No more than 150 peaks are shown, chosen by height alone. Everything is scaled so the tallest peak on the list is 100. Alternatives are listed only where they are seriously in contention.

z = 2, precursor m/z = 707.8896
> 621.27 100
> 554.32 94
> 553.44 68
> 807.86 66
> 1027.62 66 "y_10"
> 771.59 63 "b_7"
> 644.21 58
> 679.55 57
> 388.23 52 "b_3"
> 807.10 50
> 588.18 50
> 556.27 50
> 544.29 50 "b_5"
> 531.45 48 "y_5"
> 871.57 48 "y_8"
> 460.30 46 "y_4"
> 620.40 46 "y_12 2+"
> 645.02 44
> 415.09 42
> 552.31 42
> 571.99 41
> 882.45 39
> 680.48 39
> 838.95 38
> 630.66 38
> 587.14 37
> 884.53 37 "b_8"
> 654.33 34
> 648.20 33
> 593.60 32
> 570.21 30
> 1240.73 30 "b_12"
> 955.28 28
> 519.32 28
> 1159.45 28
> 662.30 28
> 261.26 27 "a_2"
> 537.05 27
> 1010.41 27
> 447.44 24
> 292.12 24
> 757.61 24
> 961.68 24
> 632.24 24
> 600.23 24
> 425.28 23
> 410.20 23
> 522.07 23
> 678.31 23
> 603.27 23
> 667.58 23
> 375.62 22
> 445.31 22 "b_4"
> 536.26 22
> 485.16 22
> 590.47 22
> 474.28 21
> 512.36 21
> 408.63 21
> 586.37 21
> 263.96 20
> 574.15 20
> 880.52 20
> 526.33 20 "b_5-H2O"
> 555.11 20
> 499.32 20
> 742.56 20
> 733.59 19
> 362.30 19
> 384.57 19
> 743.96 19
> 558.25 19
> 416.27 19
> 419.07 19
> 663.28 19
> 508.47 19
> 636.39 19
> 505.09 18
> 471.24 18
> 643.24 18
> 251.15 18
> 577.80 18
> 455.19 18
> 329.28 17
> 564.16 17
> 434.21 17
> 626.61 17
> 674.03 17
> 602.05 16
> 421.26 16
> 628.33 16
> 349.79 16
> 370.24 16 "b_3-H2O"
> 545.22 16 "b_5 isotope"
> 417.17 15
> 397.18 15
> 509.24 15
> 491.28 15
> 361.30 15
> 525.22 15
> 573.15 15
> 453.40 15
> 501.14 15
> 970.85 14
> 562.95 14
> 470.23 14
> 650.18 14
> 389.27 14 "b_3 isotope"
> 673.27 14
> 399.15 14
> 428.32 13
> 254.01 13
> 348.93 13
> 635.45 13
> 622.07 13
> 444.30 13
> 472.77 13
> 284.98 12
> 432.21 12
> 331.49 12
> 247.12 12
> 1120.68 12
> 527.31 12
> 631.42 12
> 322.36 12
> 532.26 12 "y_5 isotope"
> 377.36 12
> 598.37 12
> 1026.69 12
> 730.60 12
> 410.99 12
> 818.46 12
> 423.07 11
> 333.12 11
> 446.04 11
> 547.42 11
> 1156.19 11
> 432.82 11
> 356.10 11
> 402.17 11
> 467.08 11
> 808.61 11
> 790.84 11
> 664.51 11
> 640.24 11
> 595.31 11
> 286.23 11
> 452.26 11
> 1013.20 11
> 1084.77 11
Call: (+27.99)-M(+15.99)LVGVNILADAVR
Reliability: 0.85
PTMs: formylation on the N-terminus and oxidation on M1
Formula: C61H107N17O19S
Error: -0.2 ppm
Share of listed intensity explained: 17%
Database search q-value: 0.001
Measured neutral mass: 1413.765 Da

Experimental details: Digestion was done with trypsin. Instrument = LTQ Orbitrap XL ETD. Fragment tolerance: 0.5 m/z.